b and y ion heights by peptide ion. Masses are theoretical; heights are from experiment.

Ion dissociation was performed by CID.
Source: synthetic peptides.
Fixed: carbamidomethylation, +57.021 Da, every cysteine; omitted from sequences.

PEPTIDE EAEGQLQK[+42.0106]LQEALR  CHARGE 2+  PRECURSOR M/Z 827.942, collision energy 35
1480.764 → 26 = b13
1367.680 → 13 = b12
1325.754 → 13 = y11
1296.643 → 21 = b11
1268.732 → 5 = y10
1167.600 → 27 = b10
1140.674 → 60 = y9
1039.542 → 34 = b9
1027.589 → 100 = y8
926.458 → 23 = b8
899.531 → 85 = y7
763.420 → 3 = y13(2+)
756.352 → 17 = b7
729.425 → 79 = y6
727.902 → 35 = y12(2+)
663.380 → 26 = y11(2+)
634.870 → 4 = y10(2+)
628.294 → 14 = b6
616.341 → 96 = y5
570.840 → 4 = y9(2+)
515.210 → 6 = b5
514.298 → 2 = y8(2+)
488.283 → 70 = y4
359.240 → 27 = y3
330.130 → 1 = b3
288.203 → 15 = y2

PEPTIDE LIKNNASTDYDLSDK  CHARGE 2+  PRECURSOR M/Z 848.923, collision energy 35
1550.733 → 2 = b14
1470.671 → 6 = y13
1435.706 → 3 = b13
1348.674 → 5 = b12
1235.590 → 8 = b11
1228.533 → 47 = y11
1120.563 → 3 = b10
1114.490 → 25 = y10
1043.453 → 33 = y9
957.500 → 7 = b9
956.421 → 14 = y8
855.373 → 5 = y7
792.381 → 15 = y14(2+)
775.870 → 2 = b14(2+)
741.425 → 8 = b7
740.346 → 15 = y6
735.839 → 100 = y13(2+)
718.357 → 9 = b13(2+)
654.393 → 10 = b6
618.299 → 1 = b11(2+)
583.356 → 5 = b5
577.283 → 8 = y5
469.313 → 22 = b4
462.256 → 11 = y4
428.190 → 8 = y7(2+)
349.172 → 7 = y3
262.140 → 2 = y2

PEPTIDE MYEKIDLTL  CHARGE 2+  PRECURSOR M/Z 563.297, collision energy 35
994.546 → 82 = y8
893.444 → 54 = b7
831.482 → 100 = y7
780.360 → 15 = b6
702.440 → 23 = y6
665.333 → 15 = b5
574.345 → 4 = y5
552.249 → 7 = b4
497.749 → 83 = b8(2+)
461.261 → 5 = y4
447.225 → 5 = b7(2+)
424.154 → 15 = b3
416.245 → 2 = y7(2+)
390.683 → 1 = b6(2+)
346.234 → 5 = y3
295.111 → 32 = b2
233.150 → 26 = y2

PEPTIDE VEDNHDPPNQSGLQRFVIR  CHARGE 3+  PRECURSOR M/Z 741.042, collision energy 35
1024.003 → 2 = b18(2+)
997.004 → 1 = y17(2+)
967.461 → 1 = b17(2+)
882.469 → 2 = y15(2+)
813.939 → 4 = y14(2+)
756.426 → 100 = y13(2+)
710.274 → 16 = b6
707.899 → 5 = y12(2+)
702.313 → 3 = b13(2+)
659.373 → 2 = y11(2+)
595.247 → 3 = b5

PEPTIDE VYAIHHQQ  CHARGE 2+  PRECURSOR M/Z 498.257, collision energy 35
896.437 → 3 = y7
849.437 → 15 = b7
733.374 → 100 = y6
721.378 → 21 = b6
662.337 → 19 = y5
584.319 → 7 = b5
549.253 → 47 = y4
448.722 → 49 = y7(2+)
447.260 → 10 = b4
425.222 → 22 = b7(2+)
412.194 → 16 = y3
367.191 → 58 = y6(2+)
361.193 → 1 = b6(2+)
334.176 → 32 = b3
331.672 → 5 = y5(2+)
275.135 → 11 = y2
263.139 → 28 = b2
147.076 → 5 = y1

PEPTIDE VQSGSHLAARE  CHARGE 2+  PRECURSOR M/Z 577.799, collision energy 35
1007.538 → 3 = b10
927.464 → 57 = y9
851.437 → 7 = b9
840.432 → 12 = y8
783.411 → 4 = y7
780.400 → 8 = b8
709.363 → 10 = b7
696.379 → 10 = y6
596.279 → 6 = b6
559.320 → 38 = y5
528.265 → 18 = y10(2+)
504.273 → 100 = b10(2+)
464.236 → 45 = y9(2+)
459.220 → 1 = b5
446.236 → 19 = y4
426.222 → 2 = b9(2+)
420.720 → 3 = y8(2+)
392.209 → 7 = y7(2+)
390.704 → 10 = b8(2+)
375.199 → 8 = y3
355.185 → 2 = b7(2+)
348.693 → 2 = y6(2+)
315.166 → 3 = b3
304.162 → 12 = y2
280.164 → 2 = y5(2+)
228.134 → 7 = b2

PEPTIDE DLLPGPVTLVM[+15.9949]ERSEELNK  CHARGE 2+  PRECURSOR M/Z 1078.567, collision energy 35
1895.978 → 2 = b17
1814.932 → 6 = y16
1782.894 → 2 = b16
1717.879 → 2 = y15
1660.857 → 2 = y14
1653.852 → 2 = b15
1464.736 → 5 = y12
1437.777 → 1 = b13
1363.689 → 2 = y11
1250.604 → 4 = y10
1152.633 → 2 = b11
1151.536 → 4 = y9
1021.054 → 30 = y18(2+)
1005.598 → 6 = b10
1004.501 → 5 = y8
964.512 → 11 = y17(2+)
948.493 → 2 = b17(2+)
907.969 → 100 = y16(2+)
906.529 → 2 = b9
891.951 → 3 = b16(2+)
875.458 → 4 = y7
859.443 → 3 = y15(2+)
830.932 → 4 = y14(2+)
827.429 → 1 = b15(2+)
793.445 → 1 = b8
719.357 → 1 = y6
503.282 → 2 = y4

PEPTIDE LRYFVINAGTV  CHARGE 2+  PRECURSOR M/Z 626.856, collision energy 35
1135.626 → 4 = b10
1034.578 → 15 = b9
983.520 → 7 = y9
977.557 → 22 = b8
906.520 → 20 = b7
820.456 → 1 = y8
792.477 → 49 = b6
679.393 → 30 = b5
673.388 → 6 = y7
580.324 → 11 = b4
574.320 → 25 = y6
570.314 → 50 = y10(2+)
568.317 → 100 = b10(2+)
517.793 → 6 = b9(2+)
489.282 → 4 = b8(2+)
461.235 → 25 = y5
453.763 → 2 = b7(2+)
433.256 → 3 = b3
347.193 → 3 = y4
340.200 → 2 = b5(2+)
276.155 → 5 = y3
270.192 → 4 = b2
219.134 → 5 = y2

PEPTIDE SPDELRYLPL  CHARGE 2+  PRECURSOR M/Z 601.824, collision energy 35
1018.557 → 3 = y8
974.494 → 100 = b8
903.530 → 2 = y7
861.410 → 8 = b7
774.487 → 6 = y6
698.347 → 6 = b6
661.403 → 5 = y5
558.308 → 3 = y9(2+)
542.246 → 2 = b5
536.277 → 26 = b9(2+)
487.751 → 19 = b8(2+)
431.209 → 2 = b7(2+)
429.162 → 3 = b4
342.239 → 4 = y3
300.119 → 2 = b3
229.155 → 94 = y2

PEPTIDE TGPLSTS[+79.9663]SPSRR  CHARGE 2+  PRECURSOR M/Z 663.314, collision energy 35
1151.509 → 35 = b11
1070.499 → 5 = y9
995.408 → 3 = b10
957.415 → 29 = y8
908.376 → 2 = b9
870.383 → 33 = y7
811.323 → 4 = b8
769.335 → 18 = y6
724.291 → 2 = b7
612.790 → 17 = y11(2+)
602.337 → 5 = y5
584.280 → 90 = y10(2+)
576.258 → 10 = b11(2+)
557.293 → 11 = b6
535.753 → 43 = y9(2+)
515.305 → 100 = y4
479.211 → 5 = y8(2+)
456.245 → 10 = b5
435.695 → 3 = y7(2+)
369.213 → 8 = b4
331.220 → 9 = y2
256.129 → 11 = b3

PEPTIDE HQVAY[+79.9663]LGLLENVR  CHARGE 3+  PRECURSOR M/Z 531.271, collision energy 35
1075.534 → 2 = b9
962.450 → 44 = b8
913.547 → 2 = y8
849.365 → 59 = b7
800.462 → 13 = y7
792.344 → 9 = b6
743.441 → 7 = y6
727.874 → 1 = y12(2+)
709.347 → 21 = b12(2+)
679.260 → 12 = b5
663.844 → 7 = y11(2+)
659.813 → 5 = b11(2+)
630.357 → 67 = y5
614.310 → 5 = y10(2+)
602.792 → 24 = b10(2+)
578.792 → 1 = y9(2+)
538.270 → 13 = b9(2+)
517.273 → 100 = y4
481.728 → 61 = b8(2+)
457.277 → 9 = y8(2+)
436.230 → 5 = b4
425.186 → 38 = b7(2+)
400.735 → 20 = y7(2+)
396.676 → 7 = b6(2+)
388.230 → 33 = y3
372.224 → 15 = y6(2+)
365.193 → 2 = b3
340.134 → 3 = b5(2+)
315.682 → 31 = y5(2+)
274.187 → 6 = y2
266.125 → 1 = b2
259.140 → 2 = y4(2+)
218.619 → 2 = b4(2+)
175.119 → 11 = y1

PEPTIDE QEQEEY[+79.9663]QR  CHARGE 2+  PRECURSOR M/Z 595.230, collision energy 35
1061.394 → 1 = y7
1015.340 → 58 = b7
932.351 → 2 = y6
804.292 → 14 = y5
675.250 → 42 = y4
644.252 → 3 = b5
546.207 → 100 = y3
531.200 → 15 = y7(2+)
515.210 → 8 = b4
466.679 → 17 = y6(2+)
402.650 → 3 = y5(2+)
386.167 → 2 = b3
338.129 → 3 = y4(2+)
303.178 → 16 = y2
258.108 → 19 = b2
175.119 → 12 = y1

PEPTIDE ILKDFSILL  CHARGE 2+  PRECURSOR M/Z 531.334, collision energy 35
948.576 → 5 = y8
930.566 → 33 = b8
835.492 → 66 = y7
817.482 → 100 = b7
707.397 → 3 = y6
704.398 → 9 = b6
617.366 → 12 = b5
592.370 → 2 = y5
470.297 → 3 = b4
465.787 → 84 = b8(2+)
445.302 → 7 = y4
409.245 → 10 = b7(2+)
358.270 → 2 = y3
355.270 → 6 = b3
245.186 → 31 = y2
227.175 → 20 = b2